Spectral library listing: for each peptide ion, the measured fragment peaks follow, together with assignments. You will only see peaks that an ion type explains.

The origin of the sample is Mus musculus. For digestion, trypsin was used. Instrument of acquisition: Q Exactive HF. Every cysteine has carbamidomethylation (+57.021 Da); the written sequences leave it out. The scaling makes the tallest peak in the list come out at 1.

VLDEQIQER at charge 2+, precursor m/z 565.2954
{101.071, 0.06} <imm. Q>,{175.119, 0.54} <y1>,{185.165, 0.78} <a2>,{201.123, 0.05} <internal-LD-CO>,{213.160, 0.21} <b2>,{217.082, 0.03} <internal-DE-CO>,{229.118, 0.06} <internal-LD>,{245.076, 0.05} <internal-DE>,
{304.161, 0.07} <y2>,{328.187, 0.09} <b3>,{358.160, 0.02} <internal-LDE>,{373.135, 0.07} <internal-DEQ>,{432.220, 0.17} <y3>,{545.305, 0.19} <y4>,{656.338, 0.02} <y5-NH3>,{673.362, 0.20} <y5>,
{784.395, 0.04} <y6-H2O>,{802.405, 0.24} <y6>,{899.422, 0.04} <y7-H2O>,{900.402, 0.05} <y7-NH3>,{917.432, 1.00} <y7>,{1030.515, 0.19} <y8>
Confidence: 99%